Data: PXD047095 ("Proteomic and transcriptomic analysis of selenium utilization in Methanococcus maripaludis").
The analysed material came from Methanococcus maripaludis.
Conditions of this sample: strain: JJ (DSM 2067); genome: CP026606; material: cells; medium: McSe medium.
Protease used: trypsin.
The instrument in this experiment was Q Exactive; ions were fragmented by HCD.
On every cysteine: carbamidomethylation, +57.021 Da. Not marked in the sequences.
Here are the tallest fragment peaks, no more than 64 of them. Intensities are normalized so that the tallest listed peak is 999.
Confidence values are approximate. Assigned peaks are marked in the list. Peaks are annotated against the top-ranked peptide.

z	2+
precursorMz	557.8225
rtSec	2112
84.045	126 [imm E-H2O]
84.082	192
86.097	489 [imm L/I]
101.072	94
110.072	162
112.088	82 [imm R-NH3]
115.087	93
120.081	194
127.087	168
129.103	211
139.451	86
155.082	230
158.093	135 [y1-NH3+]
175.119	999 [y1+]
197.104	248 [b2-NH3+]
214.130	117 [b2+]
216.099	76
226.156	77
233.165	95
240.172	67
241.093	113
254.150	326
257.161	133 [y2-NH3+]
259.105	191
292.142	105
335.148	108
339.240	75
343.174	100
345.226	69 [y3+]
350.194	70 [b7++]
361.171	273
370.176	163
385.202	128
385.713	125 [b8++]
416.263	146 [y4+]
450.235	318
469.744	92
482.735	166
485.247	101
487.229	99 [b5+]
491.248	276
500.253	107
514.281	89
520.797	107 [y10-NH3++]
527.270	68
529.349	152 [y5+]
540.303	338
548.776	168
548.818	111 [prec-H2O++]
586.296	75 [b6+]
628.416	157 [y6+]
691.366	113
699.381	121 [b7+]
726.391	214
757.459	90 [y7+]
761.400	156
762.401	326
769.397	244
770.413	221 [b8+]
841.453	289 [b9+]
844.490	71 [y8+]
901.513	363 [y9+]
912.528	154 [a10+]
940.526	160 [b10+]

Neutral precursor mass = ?
1113.630 Da, obtained as 2 × (m/z − 1.00728).

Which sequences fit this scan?
* GRGSEVLAAVR (confidence 99%)

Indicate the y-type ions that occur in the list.
y1, y3, y4, y5, y6, y7, y8 and y9.

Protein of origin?
GTPase Obg (obg_2, A0A2L1CBQ4), residues 133 to 143 (not unique: other genes encoding it, 6).